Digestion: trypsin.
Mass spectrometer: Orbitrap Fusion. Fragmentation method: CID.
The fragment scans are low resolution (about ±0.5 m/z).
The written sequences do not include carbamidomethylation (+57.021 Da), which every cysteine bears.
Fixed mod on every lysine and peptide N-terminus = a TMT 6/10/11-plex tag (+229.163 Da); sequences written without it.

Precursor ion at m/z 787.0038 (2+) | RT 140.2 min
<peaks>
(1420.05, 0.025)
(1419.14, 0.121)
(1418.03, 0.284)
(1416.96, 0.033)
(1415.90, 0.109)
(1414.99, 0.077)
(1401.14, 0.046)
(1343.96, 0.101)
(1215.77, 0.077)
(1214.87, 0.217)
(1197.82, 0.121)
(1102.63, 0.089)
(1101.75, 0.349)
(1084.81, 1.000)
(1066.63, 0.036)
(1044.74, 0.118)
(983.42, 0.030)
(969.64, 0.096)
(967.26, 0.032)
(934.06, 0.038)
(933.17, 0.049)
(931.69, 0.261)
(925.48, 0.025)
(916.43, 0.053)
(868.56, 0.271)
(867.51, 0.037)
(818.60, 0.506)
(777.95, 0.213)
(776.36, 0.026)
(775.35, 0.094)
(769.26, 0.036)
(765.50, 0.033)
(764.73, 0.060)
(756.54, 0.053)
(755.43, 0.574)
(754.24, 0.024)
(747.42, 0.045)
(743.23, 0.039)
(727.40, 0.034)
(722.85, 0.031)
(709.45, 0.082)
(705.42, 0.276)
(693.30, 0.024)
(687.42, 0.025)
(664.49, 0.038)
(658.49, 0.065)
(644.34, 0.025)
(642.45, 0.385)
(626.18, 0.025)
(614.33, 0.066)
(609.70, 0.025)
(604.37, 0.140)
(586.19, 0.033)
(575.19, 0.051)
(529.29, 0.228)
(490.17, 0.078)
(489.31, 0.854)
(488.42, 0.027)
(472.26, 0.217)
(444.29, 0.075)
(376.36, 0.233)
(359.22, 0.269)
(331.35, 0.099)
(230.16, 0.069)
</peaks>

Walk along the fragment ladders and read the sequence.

Precursor neutral mass is 1571.993 Da (m/z 787.0038, charge state 2+).

For the y series, read from the C-terminus and start from water plus a proton (19.018):
y1 376.36: +357.34 = K(+229.16)
y2 489.31: +112.95 = L/I
y3 604.37: +115.06 = D
y4 705.42: +101.05 = T
y5 818.60: +113.18 = L/I
y6 931.69: +113.09 = L/I
y7 1044.74: +113.05 = L/I
y8 1101.75: +57.01 = G
y9 1214.87: +113.12 = L/I
Mass difference, last y ion to MH+: 358.13 = E with the terminal +229.16

The b ions, taken from the N-terminus, build up from a proton (1.007):
b1 359.22: +358.21 = E with the terminal +229.16
b2 472.26: +113.04 = L/I
b3 529.29: +57.03 = G
b4 642.45: +113.16 = L/I
b5 755.43: +112.98 = L/I
b6 868.56: +113.13 = L/I
b7 969.64: +101.08 = T
b8 1084.81: +115.17 = D
b9 1197.82: +113.01 = L/I
MH+ minus water minus the last b ion: 357.17 = K(+229.16)

The peptide in the match is EIGLILTDLK, at 1571.990 Da by calculation. The mass differences alone cannot distinguish L from I.

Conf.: 0.99
Peak assignments: 331.35: a1+; 359.22: b1+; 376.36: y1+; 444.29: a2+; 472.26: b2+; 489.31: y2+; 490.17: y2+ iso1; 529.29: b3+; 604.37: y3+; 614.33: a4+; 642.45: b4+; 687.42: y4-H2O+; 705.42: y4+; 755.43: b5+; 756.54: b5+ iso1; 777.95: precursor-H2O++; 818.60: y5+; 868.56: b6+; 931.69: y6+; 969.64: b7+; 1044.74: y7+; 1066.63: b8-H2O+; 1084.81: b8+; 1101.75: y8+; 1102.63: y8+ iso1; 1197.82: b9+; 1214.87: y9+; 1215.77: y9+ iso1